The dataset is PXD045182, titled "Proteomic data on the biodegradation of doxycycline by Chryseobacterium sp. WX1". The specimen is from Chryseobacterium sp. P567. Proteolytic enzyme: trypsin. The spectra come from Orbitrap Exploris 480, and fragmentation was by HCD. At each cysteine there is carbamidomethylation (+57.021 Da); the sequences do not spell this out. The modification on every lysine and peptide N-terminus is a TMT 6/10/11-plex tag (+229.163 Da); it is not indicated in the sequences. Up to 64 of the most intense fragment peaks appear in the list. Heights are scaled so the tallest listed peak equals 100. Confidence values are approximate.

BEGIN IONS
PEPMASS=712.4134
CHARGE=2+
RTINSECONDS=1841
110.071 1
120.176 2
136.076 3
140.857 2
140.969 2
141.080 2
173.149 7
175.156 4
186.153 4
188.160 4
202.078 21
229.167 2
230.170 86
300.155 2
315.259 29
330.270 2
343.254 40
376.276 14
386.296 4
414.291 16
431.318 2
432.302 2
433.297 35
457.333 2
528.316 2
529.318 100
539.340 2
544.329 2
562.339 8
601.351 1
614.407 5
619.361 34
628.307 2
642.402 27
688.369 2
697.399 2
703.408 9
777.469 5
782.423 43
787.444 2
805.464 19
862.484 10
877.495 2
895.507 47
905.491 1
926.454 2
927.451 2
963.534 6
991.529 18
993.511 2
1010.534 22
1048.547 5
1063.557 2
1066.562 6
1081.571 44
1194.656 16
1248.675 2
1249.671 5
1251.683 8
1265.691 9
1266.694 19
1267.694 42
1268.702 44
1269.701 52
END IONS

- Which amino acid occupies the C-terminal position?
  Lysine, i.e. K.

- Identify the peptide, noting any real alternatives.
  * IADIYGEGK, 99%

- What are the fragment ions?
  136.076 = imm Y, 230.170 = intact tag, 300.155 = int. ADI, 315.259 = a1, 343.254 = b1, 376.276 = y1, 386.296 = a2, 414.291 = b2, 433.297 = y2, 529.318 = b3, 544.329 = y3-H2O, 562.339 = y3, 601.351 = y4-H2O, 614.407 = a4, 619.361 = y4, 642.402 = b4, 703.408 = p-H2O 2+, 777.469 = a5, 782.423 = y5, 805.464 = b5, 862.484 = b6, 877.495 = y6-H2O, 895.507 = y6, 963.534 = a7, 991.529 = b7, 993.511 = y7-NH3, 1010.534 = y7, 1048.547 = b8, 1063.557 = y8-H2O, 1081.571 = y8

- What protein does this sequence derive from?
  Dienelactone hydrolase family protein (EG352_00570, A0AAD0YSG1, Chryseobacterium indologenes), residues 78 to 86; number of other genes with the same peptide: 1.

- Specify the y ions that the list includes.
  y1, y2, y3, y4, y5, y6, y7 and y8.

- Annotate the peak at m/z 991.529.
  Identity of m/z 991.529: b7 - the first 7 residues (IADIYGE), charge 1+.

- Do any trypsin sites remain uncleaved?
  There are none.